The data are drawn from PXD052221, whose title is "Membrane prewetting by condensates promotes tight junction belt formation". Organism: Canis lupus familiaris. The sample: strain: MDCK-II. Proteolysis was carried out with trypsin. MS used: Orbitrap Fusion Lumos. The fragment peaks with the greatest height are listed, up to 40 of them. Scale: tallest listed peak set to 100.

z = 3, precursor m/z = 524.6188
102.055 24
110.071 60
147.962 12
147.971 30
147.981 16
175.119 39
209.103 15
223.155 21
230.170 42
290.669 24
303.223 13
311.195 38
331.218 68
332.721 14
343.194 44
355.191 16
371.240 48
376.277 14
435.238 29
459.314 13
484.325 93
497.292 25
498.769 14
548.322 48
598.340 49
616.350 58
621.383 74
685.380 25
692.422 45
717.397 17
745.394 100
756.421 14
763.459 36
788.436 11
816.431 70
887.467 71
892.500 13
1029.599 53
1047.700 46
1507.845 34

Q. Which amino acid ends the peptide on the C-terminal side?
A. That is arginine (R).

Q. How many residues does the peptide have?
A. 12 residues.

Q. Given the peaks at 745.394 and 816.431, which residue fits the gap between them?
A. Gap: 71.037 | Match: alanine (A) | Residue mass: 71.037

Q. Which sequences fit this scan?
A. [+229.1629]-TPSTEAAHIM[+15.9949]LR (almost certain)

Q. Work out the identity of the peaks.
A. 102.055 (imm E), 110.071 (imm H), 175.119 (y1+), 209.103 (AH internal), 230.170 (whole tag), 303.223 (a1+), 311.195 (y5-CH4SO++), 331.218 (b1+), 343.194 (y5++), 371.240 (y3-CH4SO+), 435.238 (y3+), 484.325 (y4-CH4SO+), 497.292 (b3-H2O+), 548.322 (y4+), 598.340 (b4-H2O+), 616.350 (b4+), 621.383 (y5-CH4SO+), 685.380 (y5+), 692.422 (y6-CH4SO+), 717.397 (a5+), 745.394 (b5+), 756.421 (y6+), 763.459 (y7-CH4SO+), 788.436 (a6+), 816.431 (b6+), 887.467 (b7+), 892.500 (y8-CH4SO+)

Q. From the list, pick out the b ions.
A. b1, b4, b5, b6 and b7.

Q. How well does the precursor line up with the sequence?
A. Using the theoretical m/z of 524.6186, one obtains an error of +0.4 ppm.

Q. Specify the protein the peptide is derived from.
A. Tight junction protein 1 (TJP1, O97758), residues 975 to 986 (shared; other genes: 1).

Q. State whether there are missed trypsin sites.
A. No.